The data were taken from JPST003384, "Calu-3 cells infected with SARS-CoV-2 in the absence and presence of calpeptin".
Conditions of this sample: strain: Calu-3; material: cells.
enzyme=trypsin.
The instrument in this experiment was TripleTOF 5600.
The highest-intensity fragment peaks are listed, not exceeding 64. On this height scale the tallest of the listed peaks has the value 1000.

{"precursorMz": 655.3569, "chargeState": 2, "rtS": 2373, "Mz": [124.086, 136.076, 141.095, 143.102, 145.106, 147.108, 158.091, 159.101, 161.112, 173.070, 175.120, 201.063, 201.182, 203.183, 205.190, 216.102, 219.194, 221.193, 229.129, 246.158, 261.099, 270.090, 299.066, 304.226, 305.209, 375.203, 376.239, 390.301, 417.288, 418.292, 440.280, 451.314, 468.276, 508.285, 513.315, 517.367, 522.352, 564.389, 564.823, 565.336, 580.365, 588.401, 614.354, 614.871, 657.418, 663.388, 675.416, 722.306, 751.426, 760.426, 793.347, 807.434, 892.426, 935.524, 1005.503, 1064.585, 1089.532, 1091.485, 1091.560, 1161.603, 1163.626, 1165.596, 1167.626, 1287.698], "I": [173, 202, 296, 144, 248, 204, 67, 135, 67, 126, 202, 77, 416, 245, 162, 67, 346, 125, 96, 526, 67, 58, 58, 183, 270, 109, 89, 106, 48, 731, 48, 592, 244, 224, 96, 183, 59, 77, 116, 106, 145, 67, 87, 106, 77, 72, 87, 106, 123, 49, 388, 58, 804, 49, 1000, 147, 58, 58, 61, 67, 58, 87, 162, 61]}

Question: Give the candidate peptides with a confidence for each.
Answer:
1) (+304.21)-LVASMEEAR [0.99]

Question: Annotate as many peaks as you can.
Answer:
y_1-NH3: 158.091
y_1: 175.120
y_2-NH3: 229.129
y_2: 246.158
y_3: 375.203
a_1: 390.301
b_1: 418.292
b_2: 517.367
b_3: 588.401
b_4-H2O: 657.418
y_6: 722.306
y_7: 793.347
y_8: 892.426
b_6: 935.524

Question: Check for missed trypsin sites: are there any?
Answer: Zero.

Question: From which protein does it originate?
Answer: Plectin (PLEC, Q15149), residues 2685 to 2693.

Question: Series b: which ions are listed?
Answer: b1, b2, b3 and b6.